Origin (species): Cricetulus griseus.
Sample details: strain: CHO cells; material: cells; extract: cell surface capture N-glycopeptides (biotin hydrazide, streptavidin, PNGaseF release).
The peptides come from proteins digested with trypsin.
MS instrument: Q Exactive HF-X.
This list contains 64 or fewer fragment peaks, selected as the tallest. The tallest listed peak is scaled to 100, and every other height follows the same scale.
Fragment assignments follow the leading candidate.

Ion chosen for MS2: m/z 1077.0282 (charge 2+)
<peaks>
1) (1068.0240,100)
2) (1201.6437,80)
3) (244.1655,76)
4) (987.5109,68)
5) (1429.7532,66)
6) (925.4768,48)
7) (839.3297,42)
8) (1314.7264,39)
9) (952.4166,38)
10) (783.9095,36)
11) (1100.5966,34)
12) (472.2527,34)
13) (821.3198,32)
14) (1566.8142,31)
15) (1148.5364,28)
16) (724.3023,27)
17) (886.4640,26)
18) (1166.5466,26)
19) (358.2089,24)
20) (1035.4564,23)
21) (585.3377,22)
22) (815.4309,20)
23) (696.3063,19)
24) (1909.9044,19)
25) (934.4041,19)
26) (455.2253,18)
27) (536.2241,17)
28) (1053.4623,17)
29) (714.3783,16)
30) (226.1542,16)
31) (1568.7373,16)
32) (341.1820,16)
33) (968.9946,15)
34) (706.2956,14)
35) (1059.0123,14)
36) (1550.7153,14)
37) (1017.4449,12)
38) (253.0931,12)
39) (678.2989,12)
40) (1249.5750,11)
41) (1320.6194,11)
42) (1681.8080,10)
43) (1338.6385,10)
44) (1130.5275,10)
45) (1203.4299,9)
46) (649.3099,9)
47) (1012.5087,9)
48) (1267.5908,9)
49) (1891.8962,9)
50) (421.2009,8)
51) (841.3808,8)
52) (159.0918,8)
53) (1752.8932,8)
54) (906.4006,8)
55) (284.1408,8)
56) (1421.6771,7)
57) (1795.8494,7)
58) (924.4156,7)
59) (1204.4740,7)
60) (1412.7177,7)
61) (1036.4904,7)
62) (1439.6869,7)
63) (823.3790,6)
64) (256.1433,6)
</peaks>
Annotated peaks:
244.1655  y2
358.2089  y3
472.2527  y4
585.3377  y5
714.3783  y6
815.4309  y7
886.4640  y8
987.5109  y9
1100.5966  y10
1201.6437  y11
1314.7264  y12
1429.7532  y13
1566.8142  y14
783.9095  y14^2
1752.8932  y15
925.4768  y16^2
968.9946  y17^2
1012.5087  y18^2
724.3023  b6
839.3297  b7
952.4166  b8
1053.4623  b9
1166.5466  b10
1267.5908  b11
1338.6385  b12
1439.6869  b13
1568.7373  b14
1681.8080  b15
1795.8494  b16
1909.9044  b17
226.1542  y2-H2O
341.1820  y3-NH3
455.2253  y4-NH3
1412.7177  y13-NH3
706.2956  b6-H2O
821.3198  b7-H2O
934.4041  b8-H2O
1035.4564  b9-H2O
1148.5364  b10-H2O
1249.5750  b11-H2O
1320.6194  b12-H2O
1421.6771  b13-H2O
1550.7153  b14-H2O
1891.8962  b17-H2O
696.3063  a6
924.4156  a8
1068.0240  precursor-H2O^2
253.0931  int HN(+0.98)
256.1433  int PW-CO
284.1408  int PW
421.2009  int PWH
536.2241  int PWHN(+0.98)
649.3099  int PWHN(+0.98)I
159.0918  Imm-W
Assignment: ESSPWHN(+0.98)ITITATEINNPK, 99%
Molecular formula: C94H145N25O33 | Precursor error: -0.8 ppm | Cleavages seen: 17 of 18 | Neutral mass: 2152.042 Da | Order not fixed by the main ion series: P18-K19